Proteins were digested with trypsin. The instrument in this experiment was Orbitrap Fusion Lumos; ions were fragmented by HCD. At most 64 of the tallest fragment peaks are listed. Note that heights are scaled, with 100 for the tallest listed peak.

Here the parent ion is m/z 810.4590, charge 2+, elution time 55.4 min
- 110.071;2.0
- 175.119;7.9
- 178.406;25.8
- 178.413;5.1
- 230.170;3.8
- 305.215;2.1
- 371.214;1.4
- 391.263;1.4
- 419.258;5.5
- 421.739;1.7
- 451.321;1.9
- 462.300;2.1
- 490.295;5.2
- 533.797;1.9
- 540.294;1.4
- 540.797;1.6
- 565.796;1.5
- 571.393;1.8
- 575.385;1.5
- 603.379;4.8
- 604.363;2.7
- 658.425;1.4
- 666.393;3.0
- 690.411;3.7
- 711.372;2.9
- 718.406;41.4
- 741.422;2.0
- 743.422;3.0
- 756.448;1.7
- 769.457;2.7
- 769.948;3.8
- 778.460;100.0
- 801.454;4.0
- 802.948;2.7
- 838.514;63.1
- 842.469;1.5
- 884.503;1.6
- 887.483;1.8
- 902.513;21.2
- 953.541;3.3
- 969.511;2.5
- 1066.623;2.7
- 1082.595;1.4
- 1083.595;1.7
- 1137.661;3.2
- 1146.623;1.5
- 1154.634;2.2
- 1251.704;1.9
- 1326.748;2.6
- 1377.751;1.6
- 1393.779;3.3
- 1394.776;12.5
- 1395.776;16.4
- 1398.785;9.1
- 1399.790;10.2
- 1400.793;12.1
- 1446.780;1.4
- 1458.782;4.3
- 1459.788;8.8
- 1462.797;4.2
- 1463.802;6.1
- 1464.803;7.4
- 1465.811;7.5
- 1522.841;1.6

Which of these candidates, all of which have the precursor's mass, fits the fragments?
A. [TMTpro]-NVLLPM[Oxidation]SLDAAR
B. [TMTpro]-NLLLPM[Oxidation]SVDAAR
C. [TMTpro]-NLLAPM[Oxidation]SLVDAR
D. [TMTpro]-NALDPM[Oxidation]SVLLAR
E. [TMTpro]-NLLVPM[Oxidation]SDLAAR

Answer: D ([TMTpro]-NALDPM[Oxidation]SVLLAR). Matching the b and y ions to the spectrum gives 2 for A, 2 for B, 2 for C, 8 for D and 2 for E.

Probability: 99%
Fragment matches: {"175.119": "y1", "305.215": "tag ion", "391.263": "a1", "419.258": "b1", "462.300": "a2", "490.295": "b2", "571.393": "y5", "575.385": "a3", "603.379": "b3", "658.425": "y6", "690.411": "a4", "718.406": "b4", "778.460": "p-64^2+", "801.454": "p-18^2+", "838.514": "y8-64", "884.503": "y8-18", "902.513": "y8", "953.541": "y9-64", "1066.623": "y10-64", "1137.661": "y11-64"}